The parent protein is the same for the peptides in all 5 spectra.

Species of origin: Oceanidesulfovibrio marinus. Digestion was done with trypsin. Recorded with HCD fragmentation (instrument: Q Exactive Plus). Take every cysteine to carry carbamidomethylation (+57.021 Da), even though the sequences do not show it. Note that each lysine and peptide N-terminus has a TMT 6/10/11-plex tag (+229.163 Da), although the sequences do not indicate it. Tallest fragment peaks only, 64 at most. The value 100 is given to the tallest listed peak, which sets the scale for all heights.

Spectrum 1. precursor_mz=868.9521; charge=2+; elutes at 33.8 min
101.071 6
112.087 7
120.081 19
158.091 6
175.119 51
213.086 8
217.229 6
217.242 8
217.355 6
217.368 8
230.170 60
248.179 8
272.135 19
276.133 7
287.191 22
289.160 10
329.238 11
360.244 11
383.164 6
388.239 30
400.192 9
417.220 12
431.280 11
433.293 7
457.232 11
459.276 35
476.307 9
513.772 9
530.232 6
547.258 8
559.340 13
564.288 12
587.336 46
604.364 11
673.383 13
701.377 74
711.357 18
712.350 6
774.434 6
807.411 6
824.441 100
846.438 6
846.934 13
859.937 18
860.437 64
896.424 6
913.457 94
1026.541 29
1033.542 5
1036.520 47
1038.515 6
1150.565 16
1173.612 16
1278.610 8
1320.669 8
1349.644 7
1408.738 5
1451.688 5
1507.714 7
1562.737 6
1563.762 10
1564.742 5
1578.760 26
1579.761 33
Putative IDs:
#1 GTAQNPDIFFQNR: 0.99
Fragment assignments:
101.071 6 Imm-Q
112.087 7 Imm-R-NH3
120.081 19 Imm-F
158.091 6 y1-NH3
175.119 51 y1
213.086 8 int(PD)
217.229 6 unknown
217.242 8 unknown
217.355 6 unknown
217.368 8 unknown
230.170 60 cleaved tag
248.179 8 unknown
272.135 19 y2-NH3
276.133 7 int(FQ)
287.191 22 b1
289.160 10 y2
329.238 11 unknown
360.244 11 a2
383.164 6 unknown
388.239 30 b2
400.192 9 y3-NH3
417.220 12 y3
431.280 11 a3
433.293 7 unknown
457.232 11 unknown
459.276 35 b3
476.307 9 unknown
513.772 9 unknown
530.232 6 unknown
547.258 8 y4-NH3
559.340 13 a4
564.288 12 y4
587.336 46 b4
604.364 11 unknown
673.383 13 a5
701.377 74 b5
711.357 18 y5
712.350 6 unknown
774.434 6 unknown
807.411 6 y6-NH3
824.441 100 y6
846.438 6 unknown
846.934 13 unknown
859.937 18 p-H2O++
860.437 64 p-NH3++
896.424 6 b7-NH3
913.457 94 b7
1026.541 29 b8
1033.542 5 unknown
1036.520 47 y8
1038.515 6 unknown
1150.565 16 y9
1173.612 16 b9
1278.610 8 y10
1320.669 8 b10
1349.644 7 unknown
1408.738 5 unknown
1451.688 5 unknown
1507.714 7 unknown
1562.737 6 unknown
1563.762 10 unknown
1564.742 5 unknown
1578.760 26 unknown
1579.761 33 unknown

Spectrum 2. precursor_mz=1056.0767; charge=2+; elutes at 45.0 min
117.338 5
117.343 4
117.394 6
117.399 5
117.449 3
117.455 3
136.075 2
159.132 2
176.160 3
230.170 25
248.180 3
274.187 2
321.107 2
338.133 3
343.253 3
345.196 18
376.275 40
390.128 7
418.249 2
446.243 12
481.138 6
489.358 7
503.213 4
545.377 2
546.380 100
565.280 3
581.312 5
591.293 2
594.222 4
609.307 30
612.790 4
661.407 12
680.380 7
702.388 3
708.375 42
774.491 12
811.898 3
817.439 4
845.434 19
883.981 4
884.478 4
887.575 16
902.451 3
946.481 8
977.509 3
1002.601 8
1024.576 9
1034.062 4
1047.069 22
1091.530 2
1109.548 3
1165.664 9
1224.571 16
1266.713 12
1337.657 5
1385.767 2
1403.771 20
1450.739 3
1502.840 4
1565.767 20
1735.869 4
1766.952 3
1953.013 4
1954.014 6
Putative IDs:
#1 DTYVHTYDILDGIK: 0.99
Fragment assignments:
117.338 5 unknown
117.343 4 unknown
117.394 6 unknown
117.399 5 unknown
117.449 3 unknown
117.455 3 unknown
136.075 2 Imm-Y
159.132 2 unknown
176.160 3 unknown
230.170 25 cleaved tag
248.180 3 unknown
274.187 2 unknown
321.107 2 unknown
338.133 3 unknown
343.253 3 unknown
345.196 18 b1
376.275 40 y1
390.128 7 unknown
418.249 2 a2
446.243 12 b2
481.138 6 unknown
489.358 7 y2
503.213 4 unknown
545.377 2 unknown
546.380 100 y3
565.280 3 unknown
581.312 5 a3
591.293 2 b3-H2O
594.222 4 unknown
609.307 30 b3
612.790 4 b8++
661.407 12 y4
680.380 7 a4
702.388 3 y10++
708.375 42 b4
774.491 12 y5
811.898 3 b12++
817.439 4 a5
845.434 19 b5
883.981 4 y13++
884.478 4 y13++ iso1
887.575 16 y6
902.451 3 unknown
946.481 8 b6
977.509 3 unknown
1002.601 8 y7
1024.576 9 unknown
1034.062 4 unknown
1047.069 22 p-H2O++
1091.530 2 b7-H2O
1109.548 3 b7
1165.664 9 y8
1224.571 16 b8
1266.713 12 y9
1337.657 5 b9
1385.767 2 y10-H2O
1403.771 20 y10
1450.739 3 b10
1502.840 4 y11
1565.767 20 b11
1735.869 4 b13
1766.952 3 y13
1953.013 4 unknown
1954.014 6 unknown

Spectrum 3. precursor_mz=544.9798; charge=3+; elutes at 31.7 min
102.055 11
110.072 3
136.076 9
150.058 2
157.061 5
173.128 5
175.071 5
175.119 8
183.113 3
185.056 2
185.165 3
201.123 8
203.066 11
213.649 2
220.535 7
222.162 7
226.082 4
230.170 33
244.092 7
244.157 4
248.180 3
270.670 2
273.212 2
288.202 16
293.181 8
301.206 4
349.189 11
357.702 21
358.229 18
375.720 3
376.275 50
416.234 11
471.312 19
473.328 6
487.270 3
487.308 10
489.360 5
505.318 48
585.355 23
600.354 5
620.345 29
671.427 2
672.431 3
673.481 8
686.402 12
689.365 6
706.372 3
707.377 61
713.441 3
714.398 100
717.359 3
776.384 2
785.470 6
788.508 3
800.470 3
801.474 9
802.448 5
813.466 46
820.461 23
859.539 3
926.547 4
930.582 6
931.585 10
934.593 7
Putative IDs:
#1 QINEVLSDEK: 0.99
Fragment assignments:
102.055 11 Imm-E
110.072 3 unknown
136.076 9 unknown
150.058 2 unknown
157.061 5 unknown
173.128 5 int(LS-CO)
175.071 5 int(SD-CO)
175.119 8 unknown
183.113 3 int(LS-H2O)
185.056 2 int(SD-H2O)
185.165 3 unknown
201.123 8 int(LS)
203.066 11 int(SD)
213.649 2 unknown
220.535 7 unknown
222.162 7 unknown
226.082 4 int(NE-H2O)
230.170 33 cleaved tag
244.092 7 int(NE)
244.157 4 y2-H2O++
248.180 3 unknown
270.670 2 unknown
273.212 2 unknown
288.202 16 unknown
293.181 8 unknown
301.206 4 unknown
349.189 11 unknown
357.702 21 unknown
358.229 18 b1
375.720 3 unknown
376.275 50 y1
416.234 11 unknown
471.312 19 b2
473.328 6 unknown
487.270 3 unknown
487.308 10 y2-H2O
489.360 5 unknown
505.318 48 y2
585.355 23 b3
600.354 5 unknown
620.345 29 y3
671.427 2 unknown
672.431 3 unknown
673.481 8 unknown
686.402 12 a4
689.365 6 y4-H2O
706.372 3 unknown
707.377 61 y4
713.441 3 unknown
714.398 100 b4
717.359 3 unknown
776.384 2 unknown
785.470 6 a5
788.508 3 unknown
800.470 3 unknown
801.474 9 unknown
802.448 5 y5-H2O
813.466 46 b5
820.461 23 y5
859.539 3 unknown
926.547 4 b6
930.582 6 unknown
931.585 10 unknown
934.593 7 unknown

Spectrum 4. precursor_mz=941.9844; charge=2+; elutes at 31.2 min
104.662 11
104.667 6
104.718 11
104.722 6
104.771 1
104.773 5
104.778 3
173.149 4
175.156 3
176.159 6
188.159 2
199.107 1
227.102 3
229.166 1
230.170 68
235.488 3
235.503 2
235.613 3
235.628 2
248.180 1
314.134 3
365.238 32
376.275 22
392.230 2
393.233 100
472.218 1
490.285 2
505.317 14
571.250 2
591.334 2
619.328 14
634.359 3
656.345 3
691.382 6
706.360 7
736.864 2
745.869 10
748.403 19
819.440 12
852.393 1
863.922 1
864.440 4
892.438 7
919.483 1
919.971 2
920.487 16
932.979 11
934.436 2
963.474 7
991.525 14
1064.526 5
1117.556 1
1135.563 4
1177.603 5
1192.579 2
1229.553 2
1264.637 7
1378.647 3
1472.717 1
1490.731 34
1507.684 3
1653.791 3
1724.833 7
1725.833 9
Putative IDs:
#1 YPESWATAGGEEK: 0.99
Fragment assignments:
104.662 11 unknown
104.667 6 unknown
104.718 11 unknown
104.722 6 unknown
104.771 1 unknown
104.773 5 unknown
104.778 3 unknown
173.149 4 unknown
175.156 3 unknown
176.159 6 unknown
188.159 2 unknown
199.107 1 int(PE-CO)
227.102 3 int(PE)
229.166 1 unknown
230.170 68 cleaved tag
235.488 3 unknown
235.503 2 unknown
235.613 3 unknown
235.628 2 unknown
248.180 1 unknown
314.134 3 int(PES)
365.238 32 a1
376.275 22 y1
392.230 2 unknown
393.233 100 b1
472.218 1 unknown
490.285 2 b2
505.317 14 y2
571.250 2 int(PESWA)
591.334 2 a3
619.328 14 b3
634.359 3 y3
656.345 3 unknown
691.382 6 y4
706.360 7 b4
736.864 2 y12-H2O++
745.869 10 y12++
748.403 19 y5
819.440 12 y6
852.393 1 unknown
863.922 1 unknown
864.440 4 a5
892.438 7 b5
919.483 1 unknown
919.971 2 unknown
920.487 16 y7
932.979 11 p-H2O++
934.436 2 unknown
963.474 7 b6
991.525 14 y8
1064.526 5 b7
1117.556 1 b8-H2O
1135.563 4 b8
1177.603 5 y9
1192.579 2 b9
1229.553 2 unknown
1264.637 7 y10
1378.647 3 b11
1472.717 1 y12-H2O
1490.731 34 y12
1507.684 3 b12
1653.791 3 unknown
1724.833 7 unknown
1725.833 9 unknown

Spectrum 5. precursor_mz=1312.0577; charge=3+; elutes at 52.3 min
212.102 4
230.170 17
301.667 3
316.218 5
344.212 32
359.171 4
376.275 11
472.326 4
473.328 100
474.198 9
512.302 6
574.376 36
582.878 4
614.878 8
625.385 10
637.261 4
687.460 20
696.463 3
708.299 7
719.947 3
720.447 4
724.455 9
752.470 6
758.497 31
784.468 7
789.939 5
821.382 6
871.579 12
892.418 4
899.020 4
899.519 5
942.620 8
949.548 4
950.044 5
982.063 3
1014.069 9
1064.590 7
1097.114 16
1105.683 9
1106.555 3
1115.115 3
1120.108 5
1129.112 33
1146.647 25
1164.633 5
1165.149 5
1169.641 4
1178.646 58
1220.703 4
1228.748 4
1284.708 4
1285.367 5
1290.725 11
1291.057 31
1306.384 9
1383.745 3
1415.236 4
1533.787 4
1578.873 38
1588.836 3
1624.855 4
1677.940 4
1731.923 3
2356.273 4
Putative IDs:
#1 NPALVM[Oxidation]KPIETQTETEVPNFDYAIALTPK: 0.99
Fragment assignments:
212.102 4 int(PN)
230.170 17 cleaved tag
301.667 3 unknown
316.218 5 a1
344.212 32 b1
359.171 4 int(PNF)
376.275 11 y1
472.326 4 unknown
473.328 100 y2
474.198 9 int(PNFD)
512.302 6 b3
574.376 36 y3
582.878 4 unknown
614.878 8 b7++
625.385 10 b4
637.261 4 int(PNFDY)
687.460 20 y4
696.463 3 a5
708.299 7 int(PNFDYA)
719.947 3 b9++
720.447 4 b9++ iso1
724.455 9 b5
752.470 6 unknown
758.497 31 y5
784.468 7 b10++
789.939 5 y12++
821.382 6 unknown
871.579 12 y6
892.418 4 unknown
899.020 4 b12++
899.519 5 b12++ iso1
942.620 8 y7
949.548 4 b13++
950.044 5 b13++ iso1
982.063 3 unknown
1014.069 9 b14++
1064.590 7 b15++
1097.114 16 unknown
1105.683 9 y8
1106.555 3 unknown
1115.115 3 unknown
1120.108 5 b16-H2O++
1129.112 33 b16++
1146.647 25 unknown
1164.633 5 unknown
1165.149 5 unknown
1169.641 4 b17-H2O++
1178.646 58 b17++
1220.703 4 y9
1228.748 4 b7
1284.708 4 unknown
1285.367 5 unknown
1290.725 11 p-CH4SO+++
1291.057 31 p-CH4SO+++ iso1
1306.384 9 p-NH3+++
1383.745 3 unknown
1415.236 4 b21++
1533.787 4 unknown
1578.873 38 y12
1588.836 3 b24++
1624.855 4 unknown
1677.940 4 y13
1731.923 3 unknown
2356.273 4 b17

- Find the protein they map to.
  Pyruvate:ferredoxin oxidoreductase (nifJ, A0ABX6NC80).

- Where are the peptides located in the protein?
  GTAQNPDIFFQNR (217-229), DTYVHTYDILDGIK (490-503), YPESWATAGGEEK (615-627), NPALVMKPIETQTETEVPNFDYAIALTPK (756-784), QINEVLSDEK (890-899).

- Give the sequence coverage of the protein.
  79 of the 1219 residues, or 6%.